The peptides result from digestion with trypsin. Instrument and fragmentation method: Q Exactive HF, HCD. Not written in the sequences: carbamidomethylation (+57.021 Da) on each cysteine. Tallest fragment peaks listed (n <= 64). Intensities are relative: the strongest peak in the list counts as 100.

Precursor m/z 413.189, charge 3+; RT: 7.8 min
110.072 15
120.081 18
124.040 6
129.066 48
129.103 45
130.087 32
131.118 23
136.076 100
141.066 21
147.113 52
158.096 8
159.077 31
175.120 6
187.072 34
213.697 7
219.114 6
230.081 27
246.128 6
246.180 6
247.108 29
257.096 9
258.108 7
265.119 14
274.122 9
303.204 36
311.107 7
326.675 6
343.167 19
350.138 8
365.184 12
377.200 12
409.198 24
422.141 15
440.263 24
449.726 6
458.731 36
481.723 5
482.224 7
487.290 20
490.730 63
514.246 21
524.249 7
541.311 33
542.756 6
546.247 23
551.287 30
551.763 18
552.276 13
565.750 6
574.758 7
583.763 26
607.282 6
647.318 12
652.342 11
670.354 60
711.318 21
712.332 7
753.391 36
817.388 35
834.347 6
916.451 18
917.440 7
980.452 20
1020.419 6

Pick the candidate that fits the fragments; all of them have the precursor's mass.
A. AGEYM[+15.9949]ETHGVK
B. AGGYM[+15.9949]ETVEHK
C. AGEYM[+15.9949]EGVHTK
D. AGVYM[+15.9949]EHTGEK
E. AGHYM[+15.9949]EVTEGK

Answer: A

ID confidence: confident, 99%
Ion assignments: H immonium at 110.072, b2 at 129.066, y1-H2O at 129.103, y1-NH3 at 130.087, Y immonium at 136.076, y1 at 147.113, int GE-CO at 159.077, int GE at 187.072, y2 at 246.180, b3 at 258.108, y3 at 303.204, int YM[+15.9949] at 311.107, y6-H2O++ at 326.675, int GEY at 350.138, y7-CH4SO++ at 377.200, y7++ at 409.198, y4 at 440.263, y8-CH4SO++ at 458.731, y8-H2O++ at 481.723, y8++ at 490.730, y5 at 541.311, y9-H2O++ at 546.247, y10-CH4SO++ at 551.763, y10-H2O++ at 574.758, y10++ at 583.763, y6-H2O at 652.342, y6 at 670.354, y7-CH4SO at 753.391, y7 at 817.388, y8-CH4SO at 916.451, y8 at 980.452